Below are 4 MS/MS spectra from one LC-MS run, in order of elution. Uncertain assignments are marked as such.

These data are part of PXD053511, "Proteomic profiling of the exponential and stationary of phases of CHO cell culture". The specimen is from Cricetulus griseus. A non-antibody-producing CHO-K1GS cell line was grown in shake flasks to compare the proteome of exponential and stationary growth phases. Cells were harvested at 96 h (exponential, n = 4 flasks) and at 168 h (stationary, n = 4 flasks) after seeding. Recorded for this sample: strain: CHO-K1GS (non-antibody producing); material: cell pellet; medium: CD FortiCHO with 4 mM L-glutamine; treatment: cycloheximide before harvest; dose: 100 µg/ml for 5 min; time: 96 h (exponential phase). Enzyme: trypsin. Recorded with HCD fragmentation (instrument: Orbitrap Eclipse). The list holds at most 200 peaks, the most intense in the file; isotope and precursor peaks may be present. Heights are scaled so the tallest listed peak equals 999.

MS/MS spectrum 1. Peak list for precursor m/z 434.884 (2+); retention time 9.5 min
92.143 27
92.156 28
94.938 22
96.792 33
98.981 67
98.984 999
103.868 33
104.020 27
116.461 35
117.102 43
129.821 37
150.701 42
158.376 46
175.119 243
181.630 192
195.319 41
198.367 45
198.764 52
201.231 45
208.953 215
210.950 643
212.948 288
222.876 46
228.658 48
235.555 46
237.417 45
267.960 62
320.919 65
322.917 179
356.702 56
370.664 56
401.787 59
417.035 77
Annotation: no assignments
Candidate: unknown

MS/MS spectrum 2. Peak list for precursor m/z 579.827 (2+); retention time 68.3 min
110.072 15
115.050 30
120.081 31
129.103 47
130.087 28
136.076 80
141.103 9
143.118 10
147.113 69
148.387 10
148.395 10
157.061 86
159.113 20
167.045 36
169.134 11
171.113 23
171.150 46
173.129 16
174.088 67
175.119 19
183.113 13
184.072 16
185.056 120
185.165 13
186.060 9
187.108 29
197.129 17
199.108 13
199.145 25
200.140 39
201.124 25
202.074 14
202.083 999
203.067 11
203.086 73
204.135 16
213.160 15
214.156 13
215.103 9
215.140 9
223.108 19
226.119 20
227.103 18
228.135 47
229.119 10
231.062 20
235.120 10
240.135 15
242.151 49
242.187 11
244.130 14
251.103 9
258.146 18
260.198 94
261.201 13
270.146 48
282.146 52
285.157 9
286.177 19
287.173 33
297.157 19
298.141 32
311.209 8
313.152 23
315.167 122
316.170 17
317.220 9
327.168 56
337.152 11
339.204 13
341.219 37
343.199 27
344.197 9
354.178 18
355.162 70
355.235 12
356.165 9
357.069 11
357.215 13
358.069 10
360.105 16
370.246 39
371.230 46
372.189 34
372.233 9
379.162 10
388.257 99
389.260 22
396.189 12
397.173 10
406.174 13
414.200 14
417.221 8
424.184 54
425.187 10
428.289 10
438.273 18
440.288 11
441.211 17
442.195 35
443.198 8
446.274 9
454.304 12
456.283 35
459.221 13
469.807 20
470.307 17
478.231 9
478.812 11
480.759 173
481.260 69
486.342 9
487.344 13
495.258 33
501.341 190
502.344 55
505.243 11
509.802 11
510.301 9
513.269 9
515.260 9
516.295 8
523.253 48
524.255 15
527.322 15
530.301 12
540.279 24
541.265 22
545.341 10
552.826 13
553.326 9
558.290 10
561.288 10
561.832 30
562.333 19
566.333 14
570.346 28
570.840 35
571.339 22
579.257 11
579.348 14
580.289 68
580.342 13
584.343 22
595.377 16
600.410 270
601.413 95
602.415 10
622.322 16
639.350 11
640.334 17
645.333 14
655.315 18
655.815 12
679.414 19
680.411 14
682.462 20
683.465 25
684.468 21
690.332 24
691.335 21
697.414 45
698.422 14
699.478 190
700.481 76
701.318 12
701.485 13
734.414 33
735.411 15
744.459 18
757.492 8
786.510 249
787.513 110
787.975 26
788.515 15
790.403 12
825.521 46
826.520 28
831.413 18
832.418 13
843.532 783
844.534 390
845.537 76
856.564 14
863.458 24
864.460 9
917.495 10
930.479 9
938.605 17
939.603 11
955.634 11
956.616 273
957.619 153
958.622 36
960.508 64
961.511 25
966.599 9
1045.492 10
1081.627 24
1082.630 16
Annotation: no assignments
Candidate: not identified
Part of the spectrum fits: SNLGSVVLQLK, charge 2, m/z 579.35; its peaks: y1+ 147.113, b2+ 202.083, y2+ 260.198, b3+ 315.167, b4+ 372.189, y3+ 388.257, b5+ 459.221, y4+ 501.341, b6+ 558.290, y5+ 600.410, y6+ 699.478, y7+ 786.510, y8+ 843.532, y9+ 956.616

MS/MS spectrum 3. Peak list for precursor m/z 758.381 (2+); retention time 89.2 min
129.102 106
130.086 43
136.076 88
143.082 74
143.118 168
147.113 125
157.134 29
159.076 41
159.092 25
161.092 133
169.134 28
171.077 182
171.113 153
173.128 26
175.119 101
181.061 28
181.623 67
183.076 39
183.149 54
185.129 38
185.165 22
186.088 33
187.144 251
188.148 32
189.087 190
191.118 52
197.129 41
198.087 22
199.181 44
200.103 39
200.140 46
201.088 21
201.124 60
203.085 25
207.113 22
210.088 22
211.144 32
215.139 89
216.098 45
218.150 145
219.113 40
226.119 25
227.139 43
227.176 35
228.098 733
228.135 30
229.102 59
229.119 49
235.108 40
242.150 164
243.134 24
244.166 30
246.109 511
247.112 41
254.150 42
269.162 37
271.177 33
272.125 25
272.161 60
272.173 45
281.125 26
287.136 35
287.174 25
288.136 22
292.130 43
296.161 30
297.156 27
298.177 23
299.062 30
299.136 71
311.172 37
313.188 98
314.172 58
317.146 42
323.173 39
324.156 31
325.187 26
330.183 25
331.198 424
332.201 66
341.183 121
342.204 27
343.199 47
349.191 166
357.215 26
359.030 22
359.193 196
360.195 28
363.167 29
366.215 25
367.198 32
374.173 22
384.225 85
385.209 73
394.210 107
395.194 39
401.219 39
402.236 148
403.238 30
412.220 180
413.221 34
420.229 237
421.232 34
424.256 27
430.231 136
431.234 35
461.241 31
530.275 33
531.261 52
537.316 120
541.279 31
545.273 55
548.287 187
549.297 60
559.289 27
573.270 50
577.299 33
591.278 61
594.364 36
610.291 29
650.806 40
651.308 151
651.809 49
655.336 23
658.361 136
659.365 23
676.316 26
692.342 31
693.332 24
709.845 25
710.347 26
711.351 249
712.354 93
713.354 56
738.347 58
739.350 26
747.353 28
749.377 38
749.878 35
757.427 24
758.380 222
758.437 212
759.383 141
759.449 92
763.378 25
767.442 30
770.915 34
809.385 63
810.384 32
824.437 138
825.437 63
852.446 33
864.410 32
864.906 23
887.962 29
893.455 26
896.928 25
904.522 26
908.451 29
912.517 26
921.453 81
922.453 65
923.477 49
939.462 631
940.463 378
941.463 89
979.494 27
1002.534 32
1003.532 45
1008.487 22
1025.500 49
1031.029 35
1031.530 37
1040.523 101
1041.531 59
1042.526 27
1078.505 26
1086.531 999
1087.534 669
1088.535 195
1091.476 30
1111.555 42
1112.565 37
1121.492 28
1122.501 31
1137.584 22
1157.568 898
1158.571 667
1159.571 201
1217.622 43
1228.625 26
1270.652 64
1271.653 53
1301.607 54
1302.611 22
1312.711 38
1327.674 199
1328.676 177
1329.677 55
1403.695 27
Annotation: no assignments
Candidate: no peptide assigned

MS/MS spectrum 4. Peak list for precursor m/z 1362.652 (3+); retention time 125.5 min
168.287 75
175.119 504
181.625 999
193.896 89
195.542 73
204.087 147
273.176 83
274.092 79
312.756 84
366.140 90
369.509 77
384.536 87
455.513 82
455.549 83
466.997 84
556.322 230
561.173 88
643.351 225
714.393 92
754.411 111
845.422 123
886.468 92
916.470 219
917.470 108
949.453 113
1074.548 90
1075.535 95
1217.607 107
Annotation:
y1+	175.119
y6+	556.322
y7+	643.351
y8+	714.393
y9+	845.422
y10+	916.470
y12+	1074.548
y10+ M+1	917.470
Candidate: EWLTPAALQSSVSQELQDELEEAEDAAASAAMASPAAAAR
Match probability: 0.60